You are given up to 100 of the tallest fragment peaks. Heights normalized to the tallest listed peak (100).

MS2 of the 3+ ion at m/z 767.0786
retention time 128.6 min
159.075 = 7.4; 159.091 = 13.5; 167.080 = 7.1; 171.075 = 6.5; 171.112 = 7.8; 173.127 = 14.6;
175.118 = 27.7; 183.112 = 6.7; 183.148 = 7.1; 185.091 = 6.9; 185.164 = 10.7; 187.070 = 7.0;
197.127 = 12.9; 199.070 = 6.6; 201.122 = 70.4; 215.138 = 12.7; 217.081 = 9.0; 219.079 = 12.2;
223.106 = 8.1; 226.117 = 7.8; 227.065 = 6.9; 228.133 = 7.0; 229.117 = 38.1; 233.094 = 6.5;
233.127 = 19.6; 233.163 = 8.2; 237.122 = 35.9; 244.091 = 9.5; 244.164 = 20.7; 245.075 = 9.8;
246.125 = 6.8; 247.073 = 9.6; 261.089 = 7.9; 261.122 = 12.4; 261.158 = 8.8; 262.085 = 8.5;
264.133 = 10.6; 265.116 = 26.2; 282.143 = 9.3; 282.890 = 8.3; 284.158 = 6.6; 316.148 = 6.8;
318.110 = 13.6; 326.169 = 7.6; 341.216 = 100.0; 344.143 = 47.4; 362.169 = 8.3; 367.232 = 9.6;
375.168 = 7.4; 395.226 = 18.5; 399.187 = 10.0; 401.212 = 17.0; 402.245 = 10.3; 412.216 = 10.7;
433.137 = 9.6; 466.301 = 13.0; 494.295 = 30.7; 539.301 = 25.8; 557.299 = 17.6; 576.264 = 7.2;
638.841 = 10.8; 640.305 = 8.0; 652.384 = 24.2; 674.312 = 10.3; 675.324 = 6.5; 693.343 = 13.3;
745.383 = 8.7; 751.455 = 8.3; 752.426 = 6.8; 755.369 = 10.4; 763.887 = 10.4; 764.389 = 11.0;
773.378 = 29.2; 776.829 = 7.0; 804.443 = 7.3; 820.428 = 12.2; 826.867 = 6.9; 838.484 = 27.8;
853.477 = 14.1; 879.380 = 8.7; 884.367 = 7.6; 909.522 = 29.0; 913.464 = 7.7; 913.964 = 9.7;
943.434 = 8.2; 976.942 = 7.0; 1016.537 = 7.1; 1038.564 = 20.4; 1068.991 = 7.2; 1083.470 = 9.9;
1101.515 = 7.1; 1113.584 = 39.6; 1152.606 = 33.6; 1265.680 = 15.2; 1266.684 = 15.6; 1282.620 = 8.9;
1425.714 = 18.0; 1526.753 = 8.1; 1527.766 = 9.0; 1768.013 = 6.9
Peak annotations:
171.11 y_3++
226.12 internal GPA
237.12 a_2
244.16 y_2
264.13 internal PPS-H2O
265.12 b_2
282.14 internal PPS
316.15 internal TDV
341.22 y_3
362.17 internal PYT
395.23 internal PPSL
494.30 y_5-NH3
557.30 y_11++
576.26 b_5-H2O
693.34 b_6
752.43 y_8
853.48 y_9
1016.54 y_10
1113.58 y_11
1265.68 b_12-H2O
1266.68 b_12-H2O M+1
Top candidate: TYITDVPPSLVPYTSGPAVPPK (highly likely)
Calculated monoisotopic mass: 2298.2148 Da
Cleavages seen: 8 of 21
Protein: LIM domain containing preferred translocation partner in lipoma (LPP, A0A671UR65)
Taxon: Sparus aurata
Precursor neutral mass: 2298.214 Da
Order taken from the database: T1-Y2, I3-V6, P7-V11, S15-V19, P21-K22

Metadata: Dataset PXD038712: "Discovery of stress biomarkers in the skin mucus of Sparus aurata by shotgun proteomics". Sample organism: Sparus aurata. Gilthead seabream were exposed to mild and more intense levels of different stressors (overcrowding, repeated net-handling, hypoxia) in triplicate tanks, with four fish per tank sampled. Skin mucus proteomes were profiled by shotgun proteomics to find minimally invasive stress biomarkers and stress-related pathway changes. Conditions of this sample: material: skin mucus; treatment: hypoxia. The enzyme used for digestion was trypsin. Spectra were acquired on Q Exactive.